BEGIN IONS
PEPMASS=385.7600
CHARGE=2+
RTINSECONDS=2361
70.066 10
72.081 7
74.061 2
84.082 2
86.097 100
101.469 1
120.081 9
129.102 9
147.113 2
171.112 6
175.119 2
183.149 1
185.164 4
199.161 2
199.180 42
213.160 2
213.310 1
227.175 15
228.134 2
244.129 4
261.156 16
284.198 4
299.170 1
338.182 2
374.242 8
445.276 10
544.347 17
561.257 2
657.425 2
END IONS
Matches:
#1 ILVANLK	moderate
#2 ILVALNK	very weak
These differ by one swap of neighbours.
Assigned peaks for the first candidate: [(86.10, "L/I immonium"), (199.18, "a2"), (544.35, "y5"), (227.18, "b2"), (445.28, "y4"), (129.10, "y1-H2O"), (374.24, "y3"), (72.08, "V immonium"), (171.11, "VA internal"), (284.20, "LVA internal"), (185.16, "LV-CO internal"), (147.11, "y1"), (84.08, "K-NH3 immonium"), (657.43, "y6"), (213.16, "LV internal"), (228.13, "NL internal"), (299.17, "ANL internal")]

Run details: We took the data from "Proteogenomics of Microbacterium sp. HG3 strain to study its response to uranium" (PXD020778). Taxonomy: Microbacterium sp. Conditions of this sample: strain: HG3. The peptides come from proteins digested with trypsin. Spectra from Q Exactive HF.